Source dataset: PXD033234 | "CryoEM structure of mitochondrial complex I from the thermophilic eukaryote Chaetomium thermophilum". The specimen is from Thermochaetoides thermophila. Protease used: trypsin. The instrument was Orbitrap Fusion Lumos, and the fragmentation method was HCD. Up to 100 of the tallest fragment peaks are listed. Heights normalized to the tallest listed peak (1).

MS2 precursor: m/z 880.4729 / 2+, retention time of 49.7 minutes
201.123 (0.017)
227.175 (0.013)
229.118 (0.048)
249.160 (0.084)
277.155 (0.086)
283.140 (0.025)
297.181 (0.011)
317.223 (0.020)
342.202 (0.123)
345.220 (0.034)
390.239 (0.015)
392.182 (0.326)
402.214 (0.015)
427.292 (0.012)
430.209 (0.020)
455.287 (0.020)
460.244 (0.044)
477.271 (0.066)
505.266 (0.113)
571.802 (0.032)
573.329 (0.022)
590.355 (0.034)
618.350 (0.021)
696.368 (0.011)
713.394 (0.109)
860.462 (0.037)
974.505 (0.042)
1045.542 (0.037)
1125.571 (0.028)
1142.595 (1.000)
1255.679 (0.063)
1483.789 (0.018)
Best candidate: YLDLLPANFPAAEVAR
Confidence: 99%
Next best: n/a
Modifications: none
Share of listed intensity explained: 93%
Source protein: Protein transport protein SEC31 (CTHT_0002660, G0RZE3)
Position in protein: 765-780
Species: Chaetomium thermophilum
Assignments: 201.123 (LD-CO internal); 227.175 (LL internal); 229.118 (LD internal); 249.160 (a2); 277.155 (b2); 283.140 (PAN internal); 342.202 (LDL internal); 392.182 (b3); 430.209 (PANF internal); 455.287 (LDLL internal); 477.271 (a4); 505.266 (b4); 571.802 (y11++); 590.355 (a5); 618.350 (b5); 696.368 (y7-NH3); 713.394 (y7); 860.462 (y8); 974.505 (y9); 1045.542 (y10); 1125.571 (y11-NH3); 1142.595 (y11); 1255.679 (y12); 1483.789 (y14)